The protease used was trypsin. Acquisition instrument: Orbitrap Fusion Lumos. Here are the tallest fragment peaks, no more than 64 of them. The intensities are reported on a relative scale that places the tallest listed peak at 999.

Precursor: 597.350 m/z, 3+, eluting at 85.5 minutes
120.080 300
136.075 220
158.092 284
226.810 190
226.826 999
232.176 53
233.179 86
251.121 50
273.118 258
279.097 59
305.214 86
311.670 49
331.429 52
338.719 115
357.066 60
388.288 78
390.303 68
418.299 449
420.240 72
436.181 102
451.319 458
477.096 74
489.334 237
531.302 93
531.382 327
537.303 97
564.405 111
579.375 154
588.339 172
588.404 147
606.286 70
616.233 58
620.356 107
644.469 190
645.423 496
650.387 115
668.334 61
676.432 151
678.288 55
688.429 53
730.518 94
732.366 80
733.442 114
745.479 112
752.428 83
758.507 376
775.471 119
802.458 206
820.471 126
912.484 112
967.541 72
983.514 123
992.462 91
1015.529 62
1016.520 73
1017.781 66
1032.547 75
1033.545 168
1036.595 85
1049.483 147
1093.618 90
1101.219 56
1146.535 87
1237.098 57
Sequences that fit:
#1 [TMTpro]-N[Deamidated]ISLSFFPGAK[TMTpro]: 99%
Modified residues: a TMTpro tag on the N-terminus, deamidation on N1 and a TMTpro tag on K11 | Molecular formula: C72[13C]14H134N14[15N]4O22 | Calculated monoisotopic mass: 1789.0271 Da | Backbone bonds with an ion: 8 of 10 | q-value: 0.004
Labelled peaks: 120.080: imm F, 305.214: whole tag, 338.719: y4++, 420.240: b1, 451.319: y1, 579.375: y3, 620.356: b3, 676.432: y4, 733.442: b4, 802.458: b5-H2O, 820.471: b5, 967.541: b6